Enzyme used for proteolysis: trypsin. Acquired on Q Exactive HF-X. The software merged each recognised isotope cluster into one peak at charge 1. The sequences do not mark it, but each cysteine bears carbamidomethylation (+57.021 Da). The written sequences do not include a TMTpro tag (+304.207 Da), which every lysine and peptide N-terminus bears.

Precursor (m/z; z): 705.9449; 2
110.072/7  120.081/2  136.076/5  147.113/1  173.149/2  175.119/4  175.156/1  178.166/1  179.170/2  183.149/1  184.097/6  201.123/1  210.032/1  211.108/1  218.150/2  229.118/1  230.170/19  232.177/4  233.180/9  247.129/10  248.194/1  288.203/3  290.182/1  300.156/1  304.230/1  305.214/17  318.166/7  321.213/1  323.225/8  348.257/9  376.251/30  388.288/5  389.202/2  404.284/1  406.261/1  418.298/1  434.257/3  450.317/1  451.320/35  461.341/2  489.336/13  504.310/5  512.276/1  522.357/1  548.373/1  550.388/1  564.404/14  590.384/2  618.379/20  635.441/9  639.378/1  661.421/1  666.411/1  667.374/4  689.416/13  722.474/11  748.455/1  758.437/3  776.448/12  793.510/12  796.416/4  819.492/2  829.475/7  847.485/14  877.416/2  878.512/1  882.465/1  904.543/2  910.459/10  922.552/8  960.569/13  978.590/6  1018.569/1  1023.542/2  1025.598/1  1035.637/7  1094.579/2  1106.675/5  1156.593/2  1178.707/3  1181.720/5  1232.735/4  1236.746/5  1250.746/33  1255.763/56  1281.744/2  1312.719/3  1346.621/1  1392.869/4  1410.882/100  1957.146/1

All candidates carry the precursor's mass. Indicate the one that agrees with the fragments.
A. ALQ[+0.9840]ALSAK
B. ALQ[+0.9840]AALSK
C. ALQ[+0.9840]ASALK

Result: C, ALQ[+0.9840]ASALK.

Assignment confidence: 99%
Interpreted peaks: 305.214 intact tag | 348.257 a1 | 376.251 b1 | 451.320 y1 | 461.341 a2 | 489.336 b2 | 564.404 y2 | 590.384 a3 | 618.379 b3 | 635.441 y3 | 661.421 a4 | 689.416 b4 | 722.474 y4 | 748.455 a5 | 758.437 b5-H2O | 776.448 b5 | 793.510 y5 | 819.492 a6 | 829.475 b6-H2O | 847.485 b6 | 904.543 y6-H2O | 922.552 y6 | 960.569 b7 | 1035.637 y7 | 1410.882 parent